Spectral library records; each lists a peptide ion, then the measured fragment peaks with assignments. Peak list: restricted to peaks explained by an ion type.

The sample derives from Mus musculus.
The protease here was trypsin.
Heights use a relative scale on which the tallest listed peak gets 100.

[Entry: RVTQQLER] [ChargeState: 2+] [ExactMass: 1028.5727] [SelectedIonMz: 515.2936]
506.780 | 100 "p-NH3++"
175.119 | 81 "y1+"
855.466 | 31 "b7+"
873.471 | 26 "y7+"
827.472 | 17 "a7+"
774.410 | 16 "y6+"
613.342 | 15 "b5+"
112.087 | 14 "immonium R-NH3"
157.108 | 13 "y1-H2O+"
726.424 | 12 "b6+"
158.092 | 10 "y1-NH3+"
287.135 | 9 "y2-NH3+"
485.281 | 9 "b4+"
101.071 | 8 "immonium Q"
838.439 | 8 "b7-NH3+"
856.456 | 8 "y7-NH3+"
698.427 | 8 "a6+"
307.173 | 7 "b5++"
239.149 | 5 "b2-NH3+"
596.323 | 4 "b5-NH3+"
673.352 | 4 "y5+"
102.055 | 4 "immonium E"
468.256 | 4 "b4-NH3+"
$$$$
Assignment confidence: 99%

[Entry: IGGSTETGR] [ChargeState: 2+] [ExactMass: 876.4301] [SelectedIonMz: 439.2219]
764.352 | 100 "y8+"
707.330 | 31 "y7+"
171.113 | 15 "b2+"
563.277 | 11 "y5+"
333.188 | 10 "y3+"
650.311 | 6 "y6+"
143.118 | 6 "a2+"
462.231 | 6 "y4+"
746.339 | 6 "y8-H2O+"
175.119 | 4 "y1+"
228.133 | 4 "b3+"
747.326 | 3 "y8-NH3+"
273.137 | 2 "y5-H2O++"
232.139 | 2 "y2+"
689.318 | 2 "y7-H2O+"
316.160 | 2 "y3-NH3+"
158.092 | 1 "y1-NH3+"
444.221 | 1 "y4-H2O+"
282.142 | 1 "y5++"
690.306 | 1 "y7-NH3+"
102.055 | 1 "immonium E"
$$$$
Assignment confidence: 99%

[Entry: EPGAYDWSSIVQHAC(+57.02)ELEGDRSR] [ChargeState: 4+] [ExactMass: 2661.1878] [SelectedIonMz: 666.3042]
922.439 | 100 "y16++"
136.076 | 73 "immonium Y"
778.864 | 71 "y13++"
337.150 | 67 "b4-H2O+"
209.092 | 60 "b2-H2O+"
159.091 | 57 "immonium W"
878.921 | 55 "y15++"
729.329 | 38 "y12++"
274.118 | 36 "WS internal"
110.072 | 33 "immonium H"
835.405 | 26 "y14++"
596.772 | 23 "y10++"
716.000 | 22 "y18+++ 13C"
1015.477 | 22 "y17++"
279.097 | 18 "YD internal"
720.820 | 17 "y12-NH3++"
677.319 | 17 "y17+++"
101.071 | 16 "immonium Q"
586.283 | 16 "y15+++"
1072.991 | 16 "y18++"
770.350 | 16 "y13-NH3++"
715.664 | 16 "y18+++"
175.119 | 14 "y1+"
913.926 | 14 "y16-NH3++"
418.251 | 13 "y3+"
292.128 | 12 "GAY internal"
201.123 | 11 "SI internal"
500.211 | 11 "b5-H2O+"
266.111 | 10 "b3-H2O+"
561.257 | 10 "y9++"
209.629 | 9 "y3++"
770.017 | 9 "y19+++"
443.869 | 9 "y11+++"
519.576 | 8 "y13+++"
416.716 | 8 "y7++"
251.101 | 8 "YD-CO internal"
173.128 | 8 "SI-CO internal"
913.427 | 8 "y16-H2O++"
199.107 | 7 "a2+"
295.653 | 7 "y5++"
129.066 | 7 "GA internal"
102.055 | 6 "a1+"
$$$$
Assignment confidence: 99%

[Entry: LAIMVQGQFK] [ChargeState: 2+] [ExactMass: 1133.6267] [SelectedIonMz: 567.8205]
706.389 | 100 "y6+"
837.429 | 91 "y7+"
185.128 | 82 "b2+"
129.102 | 67 "y1-H2O+"
157.133 | 65 "a2+"
120.081 | 57 "immonium F"
950.512 | 53 "y8+"
479.259 | 45 "y4+"
147.113 | 44 "y1+"
607.318 | 40 "y5+"
298.213 | 38 "b3+"
590.295 | 29 "y5-NH3+"
130.086 | 28 "y1-NH3+"
294.180 | 25 "y2+"
101.071 | 22 "immonium Q"
$$$$
Assignment confidence: 99%